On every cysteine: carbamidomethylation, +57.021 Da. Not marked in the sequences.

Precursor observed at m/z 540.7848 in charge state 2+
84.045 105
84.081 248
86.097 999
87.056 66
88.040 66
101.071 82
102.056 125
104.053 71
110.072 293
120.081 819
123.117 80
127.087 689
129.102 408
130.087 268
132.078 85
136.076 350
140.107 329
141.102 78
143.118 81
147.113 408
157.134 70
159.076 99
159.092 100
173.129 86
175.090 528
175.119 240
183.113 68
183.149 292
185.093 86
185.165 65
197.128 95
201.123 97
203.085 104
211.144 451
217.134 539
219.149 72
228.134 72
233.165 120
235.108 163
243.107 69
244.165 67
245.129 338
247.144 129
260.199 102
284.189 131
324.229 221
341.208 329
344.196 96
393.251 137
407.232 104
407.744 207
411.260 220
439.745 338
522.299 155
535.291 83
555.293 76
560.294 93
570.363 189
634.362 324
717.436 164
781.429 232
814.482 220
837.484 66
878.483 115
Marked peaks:
  147.113 y1
  260.199 y2
  407.232 y3
  535.291 y4
  634.362 y5
  781.429 y6
  878.483 y7
  439.745 y7++
  203.085 b2
  129.102 y1-H2O
  130.087 y1-NH3
  570.363 y5-CH4SO
  814.482 y7-CH4SO
  407.744 y7-CH4SO++
  175.090 a2
  344.196 PFV internal
  84.045 immonium Q-NH3
  84.081 immonium K-NH3
  86.097 immonium L/I
  101.071 immonium Q
  104.053 immonium M
  120.081 immonium F
Candidates:
1. AMPFVQM[Oxidation]IK	high
Monoisotopic mass: 1079.5508 Da
Source protein: Leucine--tRNA ligase (lars-1, Q09996)
Protein positions: 993-1001
Organism: Caenorhabditis elegans
Residues whose order the peaks leave open: A1-M2

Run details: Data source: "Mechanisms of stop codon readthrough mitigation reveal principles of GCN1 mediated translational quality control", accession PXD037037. Species listed for the study: Caenorhabditis elegans and Homo sapiens. Proteins were cut into peptides with trypsin. Fragmentation: HCD; instrument: Q Exactive HF.